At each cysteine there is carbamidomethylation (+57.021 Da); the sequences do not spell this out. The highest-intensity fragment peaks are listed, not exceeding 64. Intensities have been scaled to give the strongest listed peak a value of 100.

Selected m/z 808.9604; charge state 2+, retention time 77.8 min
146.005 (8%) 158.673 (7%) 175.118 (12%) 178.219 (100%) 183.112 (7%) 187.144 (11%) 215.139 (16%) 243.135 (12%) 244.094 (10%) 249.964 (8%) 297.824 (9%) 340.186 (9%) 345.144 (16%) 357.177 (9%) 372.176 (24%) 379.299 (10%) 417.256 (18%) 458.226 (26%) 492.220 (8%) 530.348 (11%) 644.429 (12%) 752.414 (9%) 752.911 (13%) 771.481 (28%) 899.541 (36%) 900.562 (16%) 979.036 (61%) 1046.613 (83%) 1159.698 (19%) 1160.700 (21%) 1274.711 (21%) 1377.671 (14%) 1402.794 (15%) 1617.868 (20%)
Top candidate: ITQDIFQQLLK[+114.0429]R
Reliability: 99%
Also possible: nothing close
Modifications: a diglycine remnant of ubiquitin on K11; Monoisotopic mass: 1615.9046 Da; Error: +1.0 ppm; Bonds covered: 10 of 11; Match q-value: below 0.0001; Protein's organism: Homo sapiens; Observed mass: 1615.906 Da
Assignments:
1046.613  y7
899.541  y6
771.481  y5
458.226  b4
1160.700  y8 isotope
1274.711  y9
1159.698  y8
417.256  y2
215.139  b2
1402.794  y10
752.911  y11++ isotope
175.118  y1
187.144  a2
530.348  y3
244.094  internal-QD
357.177  internal-QDI
752.414  y11++

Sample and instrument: The sample comes from Homo sapiens. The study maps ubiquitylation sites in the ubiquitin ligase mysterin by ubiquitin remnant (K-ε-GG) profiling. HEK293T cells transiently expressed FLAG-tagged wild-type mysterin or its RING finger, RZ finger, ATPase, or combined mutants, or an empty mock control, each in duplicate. Experimental condition: strain: HEK293T; material: cells; genotype: mysterin RING finger and ATPase mutant (H4014N/K2426A/K2775A) overexpression; extract: K-ε-GG ubiquitin remnant peptide enrichment. Peptides were produced with trypsin as the protease. Run on Orbitrap Fusion Lumos, fragmented with HCD.